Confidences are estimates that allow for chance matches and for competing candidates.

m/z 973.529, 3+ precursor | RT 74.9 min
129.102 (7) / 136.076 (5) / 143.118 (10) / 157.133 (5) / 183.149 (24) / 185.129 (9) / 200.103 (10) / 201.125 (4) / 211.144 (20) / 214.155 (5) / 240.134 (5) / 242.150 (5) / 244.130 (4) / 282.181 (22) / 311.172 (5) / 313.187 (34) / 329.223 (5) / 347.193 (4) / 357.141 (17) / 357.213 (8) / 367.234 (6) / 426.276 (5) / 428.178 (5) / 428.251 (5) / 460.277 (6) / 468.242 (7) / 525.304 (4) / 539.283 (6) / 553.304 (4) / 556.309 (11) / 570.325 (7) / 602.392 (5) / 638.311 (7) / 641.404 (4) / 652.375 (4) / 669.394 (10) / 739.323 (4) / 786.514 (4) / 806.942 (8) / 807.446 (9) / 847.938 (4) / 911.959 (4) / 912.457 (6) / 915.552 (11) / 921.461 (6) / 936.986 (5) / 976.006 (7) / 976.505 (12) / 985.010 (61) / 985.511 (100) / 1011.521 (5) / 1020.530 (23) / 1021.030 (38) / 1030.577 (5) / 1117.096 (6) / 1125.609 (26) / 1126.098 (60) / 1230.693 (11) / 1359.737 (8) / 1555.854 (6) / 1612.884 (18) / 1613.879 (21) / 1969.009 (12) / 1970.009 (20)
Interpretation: IAQLSGVPIAPGSDGPVESIDEALK(me)LAEK, 90%
Modifications: methylation on K25
Molecular formula: C129H216N32O44
Calculated mass: 2917.5648 Da
Share of listed intensity explained: 66%
Neutral mass: 2917.565 Da
Labelled peaks:
* 129.102 = y1-18
* 157.133 = a2
* 185.129 = b2
* 244.130 = int. SGV
* 282.181 = int. PIA
* 313.187 = b3
* 347.193 = y3
* 357.141 = int. PGSD
* 357.213 = int. LSGV
* 367.234 = int. GVPI
* 460.277 = y4
* 553.304 = b6-17
* 570.325 = b6
* 602.392 = y5
* 669.394 = b7
* 786.514 = y7
* 806.942 = y15^2+
* 807.446 = y15^2+ 13C
* 915.552 = y8
* 976.006 = y19-18^2+
* 976.505 = y19-17^2+
* 985.010 = y19^2+
* 985.511 = y19^2+ 13C
* 1011.521 = y20-18^2+
* 1020.530 = y20^2+
* 1021.030 = y20^2+ 13C
* 1030.577 = y9
* 1230.693 = y11
* 1359.737 = y12
* 1555.854 = y14
* 1612.884 = y15
* 1613.879 = y15 13C
* 1969.009 = y19
* 1970.009 = y19 13C

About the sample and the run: The proteins had been digested by trypsin. MS2 spectra: HCD, acquired on Orbitrap Exploris 480.